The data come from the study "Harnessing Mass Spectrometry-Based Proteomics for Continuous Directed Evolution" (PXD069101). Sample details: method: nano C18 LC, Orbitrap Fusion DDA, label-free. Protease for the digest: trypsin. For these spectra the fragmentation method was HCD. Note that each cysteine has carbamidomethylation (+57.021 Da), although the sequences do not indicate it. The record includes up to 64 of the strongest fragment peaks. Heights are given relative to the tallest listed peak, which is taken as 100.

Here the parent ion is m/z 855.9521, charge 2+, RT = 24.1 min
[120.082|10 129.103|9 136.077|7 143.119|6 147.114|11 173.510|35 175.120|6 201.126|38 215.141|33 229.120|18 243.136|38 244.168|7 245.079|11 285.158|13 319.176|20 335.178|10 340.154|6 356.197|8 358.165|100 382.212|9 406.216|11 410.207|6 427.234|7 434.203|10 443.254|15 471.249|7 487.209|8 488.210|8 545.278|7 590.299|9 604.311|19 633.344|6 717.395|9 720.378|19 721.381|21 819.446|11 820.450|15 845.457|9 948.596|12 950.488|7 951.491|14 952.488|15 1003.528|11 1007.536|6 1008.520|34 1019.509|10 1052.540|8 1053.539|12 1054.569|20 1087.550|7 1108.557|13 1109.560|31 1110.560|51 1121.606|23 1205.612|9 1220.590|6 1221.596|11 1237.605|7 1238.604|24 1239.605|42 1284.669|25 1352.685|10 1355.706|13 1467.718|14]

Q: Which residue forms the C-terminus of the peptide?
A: Arginine, written R.

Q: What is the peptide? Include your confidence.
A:
1. GLNAAYIYQIGLN[Deamidated]GSR 0.99

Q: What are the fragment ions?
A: 136.077 immonium Y; 143.119 a2; 175.120 y1; 285.158 b3; 319.176 y3; 356.197 b4; 410.207 b5-NH3; 427.234 b5; 434.203 y4; 590.299 b6; 604.311 y6; 717.395 y7; 845.457 y8; 1008.520 y9; 1121.606 y10; 1284.669 y11; 1355.706 y12

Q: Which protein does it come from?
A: Mitochondrial oxaloacetate transport protein (OAC1, P32332), residues 86 to 101.

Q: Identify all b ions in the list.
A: b3, b4, b5 and b6.

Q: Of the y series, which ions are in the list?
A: y1, y3, y4, y6, y7, y8, y9, y10, y11 and y12.